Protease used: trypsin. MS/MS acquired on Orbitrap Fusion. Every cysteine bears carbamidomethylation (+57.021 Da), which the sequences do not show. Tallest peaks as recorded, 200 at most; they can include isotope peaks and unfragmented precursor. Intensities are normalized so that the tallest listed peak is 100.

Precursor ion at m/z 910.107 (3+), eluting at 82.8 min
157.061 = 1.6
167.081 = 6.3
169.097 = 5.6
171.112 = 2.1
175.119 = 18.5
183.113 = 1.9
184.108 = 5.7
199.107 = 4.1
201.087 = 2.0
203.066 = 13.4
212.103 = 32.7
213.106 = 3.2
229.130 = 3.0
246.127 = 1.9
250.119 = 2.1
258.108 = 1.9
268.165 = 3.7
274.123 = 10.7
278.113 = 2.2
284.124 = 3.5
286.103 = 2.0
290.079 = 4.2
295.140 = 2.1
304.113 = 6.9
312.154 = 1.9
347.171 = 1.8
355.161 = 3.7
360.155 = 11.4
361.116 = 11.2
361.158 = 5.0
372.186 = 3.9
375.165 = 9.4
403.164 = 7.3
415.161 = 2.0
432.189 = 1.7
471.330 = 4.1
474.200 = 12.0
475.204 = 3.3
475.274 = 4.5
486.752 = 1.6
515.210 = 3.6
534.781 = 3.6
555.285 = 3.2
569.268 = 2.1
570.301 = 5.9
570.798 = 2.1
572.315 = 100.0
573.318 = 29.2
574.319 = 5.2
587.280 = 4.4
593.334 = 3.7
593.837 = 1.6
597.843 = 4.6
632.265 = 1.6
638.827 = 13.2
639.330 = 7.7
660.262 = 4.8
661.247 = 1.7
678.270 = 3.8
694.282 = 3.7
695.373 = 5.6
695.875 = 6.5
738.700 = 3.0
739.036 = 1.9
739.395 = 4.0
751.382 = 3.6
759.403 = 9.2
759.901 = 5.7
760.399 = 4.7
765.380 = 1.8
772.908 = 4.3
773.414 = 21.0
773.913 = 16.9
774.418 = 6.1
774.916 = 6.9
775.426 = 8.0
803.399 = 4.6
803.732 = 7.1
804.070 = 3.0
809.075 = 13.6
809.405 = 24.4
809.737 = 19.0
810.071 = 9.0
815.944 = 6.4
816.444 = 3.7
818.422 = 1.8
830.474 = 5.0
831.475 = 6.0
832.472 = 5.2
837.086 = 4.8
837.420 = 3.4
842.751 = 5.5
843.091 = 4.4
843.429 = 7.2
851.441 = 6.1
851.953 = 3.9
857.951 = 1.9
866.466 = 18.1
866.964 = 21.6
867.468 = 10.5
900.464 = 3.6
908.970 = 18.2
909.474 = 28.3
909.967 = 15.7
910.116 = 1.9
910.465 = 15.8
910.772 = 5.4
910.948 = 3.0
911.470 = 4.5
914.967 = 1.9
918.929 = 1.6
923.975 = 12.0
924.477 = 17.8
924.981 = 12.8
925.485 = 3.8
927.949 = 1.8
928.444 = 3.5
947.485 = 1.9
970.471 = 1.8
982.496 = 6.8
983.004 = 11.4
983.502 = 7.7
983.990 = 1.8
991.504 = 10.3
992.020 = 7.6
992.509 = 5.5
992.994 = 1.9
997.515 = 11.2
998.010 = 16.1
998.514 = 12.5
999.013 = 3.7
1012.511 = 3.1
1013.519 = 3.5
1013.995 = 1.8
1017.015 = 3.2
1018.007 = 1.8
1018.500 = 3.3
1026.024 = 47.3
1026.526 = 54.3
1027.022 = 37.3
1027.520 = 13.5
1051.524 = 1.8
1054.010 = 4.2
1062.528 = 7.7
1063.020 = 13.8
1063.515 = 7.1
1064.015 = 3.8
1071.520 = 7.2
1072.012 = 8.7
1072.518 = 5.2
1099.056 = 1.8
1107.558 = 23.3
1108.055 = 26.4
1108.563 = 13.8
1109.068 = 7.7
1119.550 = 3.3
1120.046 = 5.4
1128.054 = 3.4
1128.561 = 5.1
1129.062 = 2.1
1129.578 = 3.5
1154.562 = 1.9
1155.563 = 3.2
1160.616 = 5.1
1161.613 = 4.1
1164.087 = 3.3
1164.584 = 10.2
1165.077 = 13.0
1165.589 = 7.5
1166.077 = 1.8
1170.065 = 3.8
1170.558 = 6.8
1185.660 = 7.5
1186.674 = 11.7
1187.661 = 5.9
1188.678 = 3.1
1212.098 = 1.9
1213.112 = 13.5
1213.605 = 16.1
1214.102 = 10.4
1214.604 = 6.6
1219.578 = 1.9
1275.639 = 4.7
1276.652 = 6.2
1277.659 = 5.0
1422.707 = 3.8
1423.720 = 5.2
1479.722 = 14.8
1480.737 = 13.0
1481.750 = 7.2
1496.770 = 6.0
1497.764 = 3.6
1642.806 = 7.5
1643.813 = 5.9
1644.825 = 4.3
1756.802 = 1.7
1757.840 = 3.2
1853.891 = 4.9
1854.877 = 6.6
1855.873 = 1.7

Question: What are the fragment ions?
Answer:
y1 +R	175.119
y6	572.315
y11++	534.781
y12++ +A	570.301
y13 +H	1276.652
y13++	638.827
y14++ +I	695.373
y15++ +Q	759.403
y16++ +L	815.944
y17++ +T	866.466
y18++ +D	923.975
y19++ +F	997.515
y20++ +G	1026.024
y21++ +Y	1107.558
y22++ +N	1164.584
y23++ +P	1213.112
y23+++	809.075
y24+++ +T	842.751
b2 +SD	203.066
b3 +T	304.113
b5 +PN	515.210
b6 +Y	678.270
y2-NH3	229.130
y6-NH3	555.285
y11-NH3	1051.524
y17-NH3++	857.951
y18-H2O++	914.967
y20-H2O++	1017.015
y21-NH3++	1099.056
y22-H2O++	1155.563
b3-H2O	286.103
b6-H2O	660.262
b6-NH3	661.247
internal DPA	284.124
internal PNY	375.165
internal PNYG	432.189
internal PNYGFD	694.282
y12++ M+1	570.798
y6 M+1	573.318
y6 M+2	574.319
y13++ M+1	639.330
y14++ M+1	695.875
y15++ M+1	759.901
y15++ M+2	760.399
y23+++ M+1	809.405
y23+++ M+2	809.737
y23+++ M+3	810.071
y16++ M+1	816.444
y24+++ M+1	843.091
y24+++ M+2	843.429
y17++ M+1	866.964
y17++ M+2	867.468
y18++ M+1	924.477
y18++ M+2	924.981
y18++ M+3	925.485
y19++ M+1	998.010
y19++ M+2	998.514
y19++ M+3	999.013
y20++ M+1	1026.526
y20++ M+2	1027.022
y20++ M+3	1027.520
y21++ M+1	1108.055
y21++ M+2	1108.563
y21++ M+3	1109.068
y22++ M+1	1165.077
y23++ M+1	1213.605
y23++ M+2	1214.102
y23++ M+3	1214.604
y13 M+1	1277.659

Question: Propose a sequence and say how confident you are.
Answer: SDTPNYGFDTLQIHAGARPDPATGAR
Posterior probability: 0.99